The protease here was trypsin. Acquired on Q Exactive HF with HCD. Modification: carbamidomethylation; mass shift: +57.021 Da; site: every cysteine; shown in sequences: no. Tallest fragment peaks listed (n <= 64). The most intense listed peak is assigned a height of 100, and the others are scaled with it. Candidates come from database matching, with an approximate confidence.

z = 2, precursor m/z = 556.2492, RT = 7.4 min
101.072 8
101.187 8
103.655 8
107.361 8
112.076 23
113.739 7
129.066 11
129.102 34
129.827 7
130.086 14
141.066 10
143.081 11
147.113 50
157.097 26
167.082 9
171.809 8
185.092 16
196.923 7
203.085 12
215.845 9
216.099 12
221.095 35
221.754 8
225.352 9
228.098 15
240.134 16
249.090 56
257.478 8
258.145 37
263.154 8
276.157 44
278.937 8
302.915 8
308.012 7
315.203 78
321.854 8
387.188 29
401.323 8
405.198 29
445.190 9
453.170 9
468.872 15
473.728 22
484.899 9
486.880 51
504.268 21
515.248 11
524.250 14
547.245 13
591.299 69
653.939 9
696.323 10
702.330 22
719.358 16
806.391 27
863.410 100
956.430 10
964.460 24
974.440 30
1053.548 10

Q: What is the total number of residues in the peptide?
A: A total of 10 residues.

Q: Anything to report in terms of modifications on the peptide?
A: Yes, record oxidation on M1.

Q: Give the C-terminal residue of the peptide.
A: Lysine, written K.

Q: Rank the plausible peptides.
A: M[Oxidation]TGSQSVEEK
Confidence: high, 99%

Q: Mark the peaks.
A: 147.113 (y1) | 276.157 (y2) | 405.198 (y3) | 504.268 (y4) | 591.299 (y5) | 719.358 (y6) | 806.391 (y7) | 863.410 (y8) | 964.460 (y9) | 249.090 (b2) | 129.102 (y1-18) | 130.086 (y1-17) | 258.145 (y2-18) | 387.188 (y3-18) | 702.330 (y6-17) | 473.728 (y9-18^2) | 185.092 (b2-64) | 221.095 (a2) | 524.250 (precursor-64^2) | 547.245 (precursor-18^2) | 216.099 (internal SQ) | 445.190 (internal SVEE) | 101.072 (Imm-Q)